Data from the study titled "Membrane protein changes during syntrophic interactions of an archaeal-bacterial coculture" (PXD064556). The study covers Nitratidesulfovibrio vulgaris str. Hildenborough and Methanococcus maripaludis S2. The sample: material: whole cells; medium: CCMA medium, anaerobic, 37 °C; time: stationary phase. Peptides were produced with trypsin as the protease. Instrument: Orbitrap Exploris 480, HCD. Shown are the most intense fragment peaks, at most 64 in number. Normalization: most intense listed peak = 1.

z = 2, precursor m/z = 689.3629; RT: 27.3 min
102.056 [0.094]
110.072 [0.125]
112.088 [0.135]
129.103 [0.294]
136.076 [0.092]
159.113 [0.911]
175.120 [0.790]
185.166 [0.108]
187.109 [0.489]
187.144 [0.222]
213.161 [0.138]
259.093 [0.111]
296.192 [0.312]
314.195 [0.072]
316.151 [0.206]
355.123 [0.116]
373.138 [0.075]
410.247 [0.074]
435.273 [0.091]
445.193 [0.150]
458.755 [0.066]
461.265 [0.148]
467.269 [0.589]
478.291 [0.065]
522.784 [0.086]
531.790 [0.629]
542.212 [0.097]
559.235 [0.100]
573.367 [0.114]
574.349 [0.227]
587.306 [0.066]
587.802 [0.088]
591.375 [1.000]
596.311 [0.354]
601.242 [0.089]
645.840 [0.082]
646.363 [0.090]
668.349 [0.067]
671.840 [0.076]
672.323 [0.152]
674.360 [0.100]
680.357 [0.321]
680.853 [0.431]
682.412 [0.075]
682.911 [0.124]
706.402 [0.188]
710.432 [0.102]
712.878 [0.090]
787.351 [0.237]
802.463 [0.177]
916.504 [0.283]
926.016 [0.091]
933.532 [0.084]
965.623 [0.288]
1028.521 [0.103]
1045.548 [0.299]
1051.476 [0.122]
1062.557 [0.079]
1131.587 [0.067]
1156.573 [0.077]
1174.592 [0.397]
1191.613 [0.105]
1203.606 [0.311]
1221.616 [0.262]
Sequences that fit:
1. SVEENLDLFRR 0.99
Chemical formula: C59H96N18O20 | Monoisotopic mass: 1376.7048 Da | Explained intensity: 75% | Backbone bonds with an ion: 9 of 10 | Organism: Nitratidesulfovibrio vulgaris | Measured neutral mass: 1376.711 Da
Assignments: 102.056: imm. E, 112.088: imm. R-17, 159.113: a2, 175.120: y1, 187.109: b2, 259.093: EE internal, 314.195: y2-17, 316.151: b3, 355.123: EEN-18 internal, 373.138: EEN internal, 410.247: y6^2, 445.193: b4, 458.755: y7-17^2, 461.265: y3-17, 467.269: y7^2, 478.291: y3, 522.784: y8-18^2, 531.790: y8^2, 542.212: b5-17, 559.235: b5, 573.367: y4-18, 574.349: y4-17, 587.306: y9-18^2, 587.802: y9-17^2, 591.375: y4, 596.311: y9^2, 645.840: y10^2, 672.323: b6, 680.357: prec-18^2, 680.853: prec-17^2, 706.402: y5, 787.351: b7, 802.463: y6-17, 916.504: y7-17, 933.532: y7, 1045.548: y8-17, 1174.592: y9-17, 1191.613: y9, 1203.606: b10